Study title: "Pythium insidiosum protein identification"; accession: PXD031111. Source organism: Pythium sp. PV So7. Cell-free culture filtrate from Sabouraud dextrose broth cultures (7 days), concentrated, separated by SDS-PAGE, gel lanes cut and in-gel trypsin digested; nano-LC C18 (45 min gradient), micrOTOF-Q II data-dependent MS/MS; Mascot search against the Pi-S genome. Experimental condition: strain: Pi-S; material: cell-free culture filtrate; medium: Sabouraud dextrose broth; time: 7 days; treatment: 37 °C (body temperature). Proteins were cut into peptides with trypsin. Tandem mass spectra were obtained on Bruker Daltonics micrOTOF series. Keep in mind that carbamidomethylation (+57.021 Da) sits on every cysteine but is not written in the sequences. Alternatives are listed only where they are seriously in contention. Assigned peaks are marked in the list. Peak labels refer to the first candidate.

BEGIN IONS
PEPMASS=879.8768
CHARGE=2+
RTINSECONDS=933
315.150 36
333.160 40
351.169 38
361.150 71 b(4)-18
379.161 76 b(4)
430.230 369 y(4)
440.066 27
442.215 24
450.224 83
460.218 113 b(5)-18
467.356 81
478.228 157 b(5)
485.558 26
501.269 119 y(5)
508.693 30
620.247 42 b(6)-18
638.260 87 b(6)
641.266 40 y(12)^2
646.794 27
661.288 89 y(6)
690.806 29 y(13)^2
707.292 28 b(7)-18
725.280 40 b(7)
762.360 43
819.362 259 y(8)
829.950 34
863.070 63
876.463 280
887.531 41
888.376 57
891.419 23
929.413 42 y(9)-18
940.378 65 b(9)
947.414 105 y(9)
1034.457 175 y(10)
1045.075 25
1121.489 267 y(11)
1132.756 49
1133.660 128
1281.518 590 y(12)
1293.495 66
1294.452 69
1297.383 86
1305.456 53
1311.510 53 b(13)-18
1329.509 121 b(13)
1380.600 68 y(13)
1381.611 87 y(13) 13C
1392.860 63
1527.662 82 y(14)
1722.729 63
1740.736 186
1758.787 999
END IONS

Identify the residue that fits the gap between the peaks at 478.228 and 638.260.
A difference of 160.032 is observed; it matches cysteine (C) with carbamidomethylation, residue mass 160.031.

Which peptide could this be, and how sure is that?
GSSFVCSSQGTCAPEGK - confident

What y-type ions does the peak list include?
y4, y5, y6, y8, y9, y10, y11, y12, y13 and y14.

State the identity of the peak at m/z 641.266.
m/z: 641.266 | Ion: y(12)^2 | Description: the last 12 residues (CSSQGTCAPEGK), charge 2+

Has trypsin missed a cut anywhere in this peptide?
There are none.